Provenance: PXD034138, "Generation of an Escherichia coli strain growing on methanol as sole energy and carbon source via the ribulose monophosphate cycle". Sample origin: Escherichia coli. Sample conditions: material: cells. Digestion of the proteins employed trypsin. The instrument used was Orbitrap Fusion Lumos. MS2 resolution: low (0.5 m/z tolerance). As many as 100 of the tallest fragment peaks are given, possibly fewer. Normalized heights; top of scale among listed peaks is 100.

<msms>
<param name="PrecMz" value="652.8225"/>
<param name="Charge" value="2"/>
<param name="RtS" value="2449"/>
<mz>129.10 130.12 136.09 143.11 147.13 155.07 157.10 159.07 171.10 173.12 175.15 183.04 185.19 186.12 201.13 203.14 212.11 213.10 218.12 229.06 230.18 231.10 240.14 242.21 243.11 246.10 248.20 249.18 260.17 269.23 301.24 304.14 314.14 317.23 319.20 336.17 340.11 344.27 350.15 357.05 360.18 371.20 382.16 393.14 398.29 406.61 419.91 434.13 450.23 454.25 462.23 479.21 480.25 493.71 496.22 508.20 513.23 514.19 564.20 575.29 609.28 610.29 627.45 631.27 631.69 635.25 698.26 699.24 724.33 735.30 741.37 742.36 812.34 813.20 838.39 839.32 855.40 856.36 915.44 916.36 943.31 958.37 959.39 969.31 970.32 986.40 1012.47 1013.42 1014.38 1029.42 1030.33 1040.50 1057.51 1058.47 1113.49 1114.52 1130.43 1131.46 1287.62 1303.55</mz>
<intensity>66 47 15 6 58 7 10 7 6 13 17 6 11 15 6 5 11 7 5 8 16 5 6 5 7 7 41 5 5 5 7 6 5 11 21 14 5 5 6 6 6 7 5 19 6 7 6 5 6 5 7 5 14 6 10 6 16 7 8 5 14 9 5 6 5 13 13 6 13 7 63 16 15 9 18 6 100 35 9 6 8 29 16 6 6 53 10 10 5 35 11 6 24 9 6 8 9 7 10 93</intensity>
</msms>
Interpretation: (carb)-ANQRLDNMATK [highly likely, 85%] / something else [less likely, 15%]
PTMs: carbamylation on the N-terminus | Mass error: +0.1 ppm | Cleavages seen: 8 of 10 | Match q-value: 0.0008 | Precursor neutral mass: 1303.630 Da | Stretches of unproven order: A1-N2, L5-D6
Fragment annotation: 855.40 = b7+, 129.10 = y1-H2O+, 741.37 = b6+, 147.13 = y1+, 986.40 = b8+, 248.20 = y2+, 856.36 = b7+ iso1, 1057.51 = b9+, 319.20 = y3+, 838.39 = b7-NH3+, 513.23 = b4+, 742.36 = b6+ iso1, 230.18 = y2-H2O+, 609.28 = b5-NH3+, 724.33 = b6-NH3+, 212.11 = b2-NH3+, 496.22 = b4-NH3+, 1058.47 = b9+ iso1, 564.20 = y5+, 229.06 = b2+, 301.24 = y3-H2O+, 514.19 = b4+ iso1, 1040.50 = b9-NH3+, 839.32 = b7-NH3+ iso1, 450.23 = y4+, 357.05 = b3+, 201.13 = a2+